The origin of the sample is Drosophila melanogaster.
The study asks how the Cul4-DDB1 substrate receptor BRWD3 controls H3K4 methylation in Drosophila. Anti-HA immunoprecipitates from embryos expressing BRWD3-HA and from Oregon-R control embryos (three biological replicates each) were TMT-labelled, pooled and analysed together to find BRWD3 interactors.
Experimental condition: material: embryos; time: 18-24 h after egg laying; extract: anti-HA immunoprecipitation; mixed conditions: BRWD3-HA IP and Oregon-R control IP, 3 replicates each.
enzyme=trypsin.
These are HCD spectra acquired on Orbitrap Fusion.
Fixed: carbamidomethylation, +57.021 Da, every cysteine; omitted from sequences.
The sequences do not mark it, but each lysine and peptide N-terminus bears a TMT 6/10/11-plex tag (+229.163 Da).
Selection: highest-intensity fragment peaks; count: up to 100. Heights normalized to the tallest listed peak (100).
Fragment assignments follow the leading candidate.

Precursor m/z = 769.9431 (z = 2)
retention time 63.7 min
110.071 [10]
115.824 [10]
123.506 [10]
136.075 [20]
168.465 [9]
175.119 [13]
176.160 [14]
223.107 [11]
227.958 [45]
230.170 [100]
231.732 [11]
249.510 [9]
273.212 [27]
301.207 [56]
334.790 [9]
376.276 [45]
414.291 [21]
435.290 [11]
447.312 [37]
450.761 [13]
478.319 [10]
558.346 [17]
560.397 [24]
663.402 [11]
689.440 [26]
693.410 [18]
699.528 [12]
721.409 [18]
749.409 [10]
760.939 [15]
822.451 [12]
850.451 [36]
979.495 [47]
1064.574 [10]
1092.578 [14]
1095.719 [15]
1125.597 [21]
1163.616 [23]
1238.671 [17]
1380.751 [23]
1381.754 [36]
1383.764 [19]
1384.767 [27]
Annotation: {"136.075": "imm Y", "230.170": "whole tag", "273.212": "a1", "301.207": "b1", "376.276": "y1", "414.291": "b2", "447.312": "y2", "558.346": "b4", "560.397": "y3", "689.440": "y4", "693.410": "a5", "721.409": "b5", "760.939": "parent-H2O++", "822.451": "a6", "850.451": "b6", "979.495": "b7", "1092.578": "b8", "1125.597": "y8", "1163.616": "b9"}
Putative IDs:
* ALGSYEELAK (confident, 99%)
Elemental formula: C64[13C]8H117N13[15N]2O21
Theoretical neutral mass: 1537.8758 Da
Cleavages seen: 8 of 9
Stretches of unproven order: G3-S4